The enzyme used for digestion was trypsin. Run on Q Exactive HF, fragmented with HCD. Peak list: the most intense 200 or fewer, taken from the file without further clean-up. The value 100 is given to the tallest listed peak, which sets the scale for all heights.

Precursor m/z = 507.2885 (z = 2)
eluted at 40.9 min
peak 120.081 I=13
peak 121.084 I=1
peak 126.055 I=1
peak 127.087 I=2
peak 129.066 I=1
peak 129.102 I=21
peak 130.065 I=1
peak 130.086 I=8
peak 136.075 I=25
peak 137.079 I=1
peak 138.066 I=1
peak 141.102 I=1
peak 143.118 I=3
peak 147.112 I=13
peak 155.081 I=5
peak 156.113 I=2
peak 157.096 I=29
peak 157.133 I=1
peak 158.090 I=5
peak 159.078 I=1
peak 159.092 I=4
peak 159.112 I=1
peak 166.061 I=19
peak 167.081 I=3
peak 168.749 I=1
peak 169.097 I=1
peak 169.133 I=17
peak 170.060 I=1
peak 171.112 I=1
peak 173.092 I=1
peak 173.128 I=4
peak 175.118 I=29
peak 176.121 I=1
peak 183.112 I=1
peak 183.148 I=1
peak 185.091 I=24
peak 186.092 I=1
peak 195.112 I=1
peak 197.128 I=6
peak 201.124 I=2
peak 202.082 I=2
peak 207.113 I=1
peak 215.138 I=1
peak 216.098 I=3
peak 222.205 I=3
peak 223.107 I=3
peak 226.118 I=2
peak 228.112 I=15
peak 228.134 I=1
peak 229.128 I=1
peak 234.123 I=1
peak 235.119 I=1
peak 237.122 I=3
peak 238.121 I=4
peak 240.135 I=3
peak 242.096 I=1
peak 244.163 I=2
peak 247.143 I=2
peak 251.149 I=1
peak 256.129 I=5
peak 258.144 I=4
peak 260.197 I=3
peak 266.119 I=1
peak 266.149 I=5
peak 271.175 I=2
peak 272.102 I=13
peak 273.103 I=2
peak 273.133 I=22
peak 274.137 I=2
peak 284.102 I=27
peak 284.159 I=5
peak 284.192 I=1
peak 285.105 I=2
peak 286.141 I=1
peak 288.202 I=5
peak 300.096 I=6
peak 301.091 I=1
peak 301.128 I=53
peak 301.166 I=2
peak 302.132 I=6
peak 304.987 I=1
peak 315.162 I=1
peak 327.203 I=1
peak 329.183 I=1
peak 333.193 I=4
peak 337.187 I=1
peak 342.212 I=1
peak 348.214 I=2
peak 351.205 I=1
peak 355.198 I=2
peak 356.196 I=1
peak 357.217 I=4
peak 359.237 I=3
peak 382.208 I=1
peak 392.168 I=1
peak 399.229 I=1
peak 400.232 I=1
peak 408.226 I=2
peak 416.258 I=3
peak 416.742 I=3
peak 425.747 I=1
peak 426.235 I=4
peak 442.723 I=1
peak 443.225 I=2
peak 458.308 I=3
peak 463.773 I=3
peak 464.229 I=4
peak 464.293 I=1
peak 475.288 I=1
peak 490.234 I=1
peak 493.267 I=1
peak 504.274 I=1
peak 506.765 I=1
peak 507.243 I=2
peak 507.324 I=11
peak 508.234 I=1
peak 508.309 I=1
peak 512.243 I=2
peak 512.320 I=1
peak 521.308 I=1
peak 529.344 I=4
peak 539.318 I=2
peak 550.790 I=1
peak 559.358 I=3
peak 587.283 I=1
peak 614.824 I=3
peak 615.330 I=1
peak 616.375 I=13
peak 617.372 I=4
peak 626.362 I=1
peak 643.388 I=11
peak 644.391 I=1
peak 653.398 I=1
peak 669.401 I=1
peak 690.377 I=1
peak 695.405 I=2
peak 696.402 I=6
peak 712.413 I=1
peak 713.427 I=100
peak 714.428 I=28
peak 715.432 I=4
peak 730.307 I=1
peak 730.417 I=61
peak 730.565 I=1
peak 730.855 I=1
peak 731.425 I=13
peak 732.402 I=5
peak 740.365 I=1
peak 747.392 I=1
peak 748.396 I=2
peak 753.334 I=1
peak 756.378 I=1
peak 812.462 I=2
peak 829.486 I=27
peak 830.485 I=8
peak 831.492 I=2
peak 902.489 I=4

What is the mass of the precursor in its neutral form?
By the relation M = (m/z − 1.00728) × 2, M is 1012.562 Da.

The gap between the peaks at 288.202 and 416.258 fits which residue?
The step is 128.056; glutamine (Q) has residue mass 128.059 and matches it.

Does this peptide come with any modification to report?
Nope.

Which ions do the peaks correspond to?
157.10 (a2); 158.09 (y1-NH3); 167.08 (b2-H2O); 175.12 (y1); 176.12 (y1 13C); 185.09 (b2); 186.09 (b2 13C); 266.15 (b3-H2O); 271.18 (y2-NH3); 284.16 (b3); 288.20 (y2); 315.16 (internal SNL); 399.23 (y3-NH3); 416.26 (y3); 443.23 (internal SNLQ); 463.77 (y8^2); 512.32 (y4-NH3); 529.34 (y4); 626.36 (y5-NH3); 643.39 (y5); 644.39 (y5 13C); 712.41 (y6-H2O); 730.42 (y6); 731.43 (y6 13C); 812.46 (y7-NH3); 829.49 (y7); 830.49 (y7 13C); 831.49 (y7 13C2)

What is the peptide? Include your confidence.
SPVSNLQLR - 99%

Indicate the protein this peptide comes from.
Protein AF-10 (Mllt10, O54826), residues 691 to 699.

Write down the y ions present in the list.
y1, y2, y3, y4, y5, y6, y7 and y8.